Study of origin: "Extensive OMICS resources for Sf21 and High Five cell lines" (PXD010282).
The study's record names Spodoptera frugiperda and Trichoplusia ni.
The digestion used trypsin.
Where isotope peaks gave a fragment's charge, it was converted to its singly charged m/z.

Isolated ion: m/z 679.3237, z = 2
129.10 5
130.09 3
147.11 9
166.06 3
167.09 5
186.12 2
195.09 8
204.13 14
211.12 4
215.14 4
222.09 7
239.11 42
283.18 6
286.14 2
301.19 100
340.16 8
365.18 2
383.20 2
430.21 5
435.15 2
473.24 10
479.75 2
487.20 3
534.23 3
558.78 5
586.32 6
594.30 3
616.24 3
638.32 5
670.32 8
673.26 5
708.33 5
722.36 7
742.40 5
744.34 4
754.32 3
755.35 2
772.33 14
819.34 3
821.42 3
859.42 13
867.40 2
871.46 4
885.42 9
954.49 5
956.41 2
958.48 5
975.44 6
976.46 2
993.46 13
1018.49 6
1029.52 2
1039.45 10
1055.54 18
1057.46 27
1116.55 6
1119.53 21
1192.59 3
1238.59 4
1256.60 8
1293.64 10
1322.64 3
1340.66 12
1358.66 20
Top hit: THTM[+15.9949]EGVIGDPGK
Probability: 0.99
Also possible: -
Elemental formula: C56H92N16O21S; Calculated mass: 1356.6344 Da; Explained intensity: 72%; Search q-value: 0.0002; Stretches of unproven order: G6-V7, G9-D10
Annotation: 129.10 [y1-H2O] | 130.09 [y1-NH3] | 147.11 [y1] | 186.12 [y2-H2O] | 204.13 [y2] | 211.12 [a2] | 239.11 [b2] | 283.18 [y3-H2O] | 286.14 [internal-EGV] | 301.19 [y3] | 340.16 [b3] | 383.20 [internal-IGDP] | 435.15 [internal-TM[+15.9949]EG] | 473.24 [y5] | 487.20 [b4] | 586.32 [y6] | 616.24 [b5] | 670.32 [precursor-H2O++] | 708.33 [b7-CH4SO] | 742.40 [y8] | 754.32 [b7-H2O] | 772.33 [b7] | 821.42 [b8-CH4SO] | 867.40 [b8-H2O] | 871.46 [y9] | 885.42 [b8] | 954.49 [y10-CH4SO] | 993.46 [b10-CH4SO] | 1018.49 [y10] | 1039.45 [b10-H2O] | 1055.54 [y11-CH4SO] | 1057.46 [b10] | 1119.53 [y11] | 1192.59 [y12-CH4SO] | 1238.59 [y12-H2O] | 1256.60 [y12]